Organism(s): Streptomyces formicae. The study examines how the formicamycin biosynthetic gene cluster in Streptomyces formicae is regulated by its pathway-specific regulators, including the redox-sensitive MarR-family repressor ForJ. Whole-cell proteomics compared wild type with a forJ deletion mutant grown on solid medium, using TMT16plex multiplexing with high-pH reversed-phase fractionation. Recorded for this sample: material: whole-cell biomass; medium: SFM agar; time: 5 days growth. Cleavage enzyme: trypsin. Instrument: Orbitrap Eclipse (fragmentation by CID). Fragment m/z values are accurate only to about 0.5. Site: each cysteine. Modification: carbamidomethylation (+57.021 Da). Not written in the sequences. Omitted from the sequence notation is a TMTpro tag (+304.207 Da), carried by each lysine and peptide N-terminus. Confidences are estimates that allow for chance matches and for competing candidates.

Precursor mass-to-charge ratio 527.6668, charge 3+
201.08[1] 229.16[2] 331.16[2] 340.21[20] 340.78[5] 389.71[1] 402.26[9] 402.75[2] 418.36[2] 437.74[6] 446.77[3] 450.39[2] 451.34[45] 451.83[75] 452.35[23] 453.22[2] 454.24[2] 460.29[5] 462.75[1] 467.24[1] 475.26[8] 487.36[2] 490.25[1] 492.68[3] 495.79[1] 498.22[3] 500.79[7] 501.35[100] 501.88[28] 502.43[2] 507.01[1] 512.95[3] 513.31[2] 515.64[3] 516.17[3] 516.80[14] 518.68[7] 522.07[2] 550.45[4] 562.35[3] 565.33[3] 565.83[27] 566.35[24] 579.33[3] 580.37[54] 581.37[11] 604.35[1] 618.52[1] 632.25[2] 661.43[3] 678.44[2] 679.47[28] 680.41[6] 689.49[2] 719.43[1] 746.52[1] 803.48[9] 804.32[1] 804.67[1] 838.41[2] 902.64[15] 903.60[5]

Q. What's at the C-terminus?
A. Lysine (K).

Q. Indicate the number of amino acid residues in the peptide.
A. 10 amino acid residues.

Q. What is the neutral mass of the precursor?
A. From (m/z − 1.00728) × 3 we get 1579.979 Da.

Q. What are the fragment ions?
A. 340.21 (y3++), 402.26 (b6++), 437.74 (y6-H2O++), 446.77 (y6++), 451.34 (y1), 451.83 (b7++), 487.36 (b2-H2O), 501.35 (b8++), 562.35 (y2-H2O), 565.83 (b9++), 580.37 (y2), 581.37 (y2 M+1), 679.47 (y3), 680.41 (y3 M+1), 746.52 (b5), 803.48 (b6), 804.32 (b6 M+1), 902.64 (b7), 903.60 (b7 M+1)

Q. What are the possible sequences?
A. {"SLLAGGVVEK": "confident, 99%"}

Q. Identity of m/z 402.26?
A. m/z 402.26 corresponds to b6++, i.e. the first 6 residues (SLLAGG), charge 2+.

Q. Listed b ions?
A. b5, b6, b7, b8 and b9.

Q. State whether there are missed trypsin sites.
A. No.